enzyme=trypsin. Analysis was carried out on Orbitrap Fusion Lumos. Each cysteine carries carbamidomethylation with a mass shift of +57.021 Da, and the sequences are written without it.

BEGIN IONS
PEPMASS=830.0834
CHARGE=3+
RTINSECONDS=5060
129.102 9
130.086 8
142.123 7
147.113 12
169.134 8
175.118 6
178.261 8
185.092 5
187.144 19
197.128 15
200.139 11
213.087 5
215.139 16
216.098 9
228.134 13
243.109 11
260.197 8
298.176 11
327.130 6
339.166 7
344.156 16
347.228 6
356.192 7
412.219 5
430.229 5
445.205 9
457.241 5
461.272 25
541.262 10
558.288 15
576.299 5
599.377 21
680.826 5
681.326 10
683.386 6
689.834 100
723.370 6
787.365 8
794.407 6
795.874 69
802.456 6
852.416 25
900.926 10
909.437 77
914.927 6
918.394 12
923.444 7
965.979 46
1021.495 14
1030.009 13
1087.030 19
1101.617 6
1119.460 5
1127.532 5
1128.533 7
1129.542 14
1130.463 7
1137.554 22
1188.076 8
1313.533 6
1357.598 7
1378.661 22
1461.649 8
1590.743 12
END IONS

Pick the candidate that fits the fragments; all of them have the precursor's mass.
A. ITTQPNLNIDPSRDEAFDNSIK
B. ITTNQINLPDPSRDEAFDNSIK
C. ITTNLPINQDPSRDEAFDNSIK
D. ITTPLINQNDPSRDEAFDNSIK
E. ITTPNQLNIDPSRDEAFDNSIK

The answer is ITTNQINLPDPSRDEAFDNSIK, option B.

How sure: 0.99
Peak assignments: {"129.102": "y1-H2O+", "130.086": "y1-NH3+", "147.113": "y1+", "185.092": "int(PS)", "187.144": "a2+", "197.128": "b2-H2O+", "200.139": "int(IN-CO)", "213.087": "int(PD)", "215.139": "b2+", "216.098": "int(TN)", "228.134": "int(IN)", "243.109": "int(NQ)", "260.197": "y2+", "298.176": "b3-H2O+", "344.156": "int(TNQ)", "347.228": "y3+", "356.192": "int(NQI)", "412.219": "b4-H2O+", "430.229": "b4+", "445.205": "int(TTNQ)", "457.241": "int(TNQI)", "461.272": "y4+", "541.262": "b5-NH3+", "558.288": "b5+", "576.299": "y5+", "680.826": "y12-H2O++", "681.326": "y12-NH3++", "689.834": "y12++", "723.370": "y6+", "787.365": "y14-NH3++", "794.407": "y7+", "795.874": "y14++", "852.416": "y15++", "900.926": "y16-NH3++", "909.437": "y16++", "923.444": "y8+", "965.979": "y17++", "1021.495": "y18-NH3++", "1030.009": "y18++", "1087.030": "y19++", "1137.554": "y20++", "1188.076": "y21++", "1378.661": "y12+", "1590.743": "y14+"}